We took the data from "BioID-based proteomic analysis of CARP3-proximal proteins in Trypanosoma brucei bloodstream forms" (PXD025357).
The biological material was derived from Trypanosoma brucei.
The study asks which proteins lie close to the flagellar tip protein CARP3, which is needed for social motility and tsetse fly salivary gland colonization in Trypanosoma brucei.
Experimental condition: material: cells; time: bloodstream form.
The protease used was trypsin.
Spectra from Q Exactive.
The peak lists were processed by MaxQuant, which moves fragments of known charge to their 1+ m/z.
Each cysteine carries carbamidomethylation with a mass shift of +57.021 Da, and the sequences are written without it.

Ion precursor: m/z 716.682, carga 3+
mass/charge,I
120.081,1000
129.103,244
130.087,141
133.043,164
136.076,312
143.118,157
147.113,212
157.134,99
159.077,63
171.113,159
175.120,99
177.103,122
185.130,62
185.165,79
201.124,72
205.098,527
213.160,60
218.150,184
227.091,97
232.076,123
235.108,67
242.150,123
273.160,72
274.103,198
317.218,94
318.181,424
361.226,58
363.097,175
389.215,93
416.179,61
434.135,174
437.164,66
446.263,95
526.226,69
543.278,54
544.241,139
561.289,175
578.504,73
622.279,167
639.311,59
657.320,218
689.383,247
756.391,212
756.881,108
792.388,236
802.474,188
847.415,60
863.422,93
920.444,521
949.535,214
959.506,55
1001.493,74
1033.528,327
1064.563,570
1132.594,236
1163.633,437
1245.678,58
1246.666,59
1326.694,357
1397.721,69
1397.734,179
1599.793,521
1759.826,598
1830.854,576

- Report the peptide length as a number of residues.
  It contains 19 residues.

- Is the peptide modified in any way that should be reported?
  No, none.

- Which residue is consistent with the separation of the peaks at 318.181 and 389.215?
  Gap 71.034: alanine (A), residue mass 71.037.

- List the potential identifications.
  FGLACSDAYVDFLKDEVAK (secure)

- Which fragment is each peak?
  120.081 F immonium
129.103 y1-H2O
130.087 y1-NH3
133.043 C(cam) immonium
136.076 Y immonium
143.118 int GL-CO
147.113 y1
157.134 int LA-CO
171.113 int GL
177.103 a2
185.130 int LA
201.124 y2-NH3
205.098 b2
218.150 y2
232.076 int AC
235.108 int AY
242.150 int GLA
274.103 int SDA
317.218 y3
318.181 b3
361.226 a4
363.097 int CSD
389.215 b4
434.135 int ACSD
437.164 int SDAY
446.263 y4
543.278 y5-H2O
561.289 y5
689.383 y6
756.881 y13++
802.474 y7
949.535 y8
1064.563 y9
1163.633 y10
1326.694 y11
1397.734 y12
1599.793 y14
1759.826 y15
1830.854 y16

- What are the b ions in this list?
  b2, b3 and b4.

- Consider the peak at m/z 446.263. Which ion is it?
  That peak, m/z 446.263, is y4: the last 4 residues (EVAK), charge 1+.

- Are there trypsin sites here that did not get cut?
  Yes, 1: after K14.

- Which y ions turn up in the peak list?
  y1, y2, y3, y4, y5, y6, y7, y8, y9, y10, y11, y12, y13, y14, y15 and y16.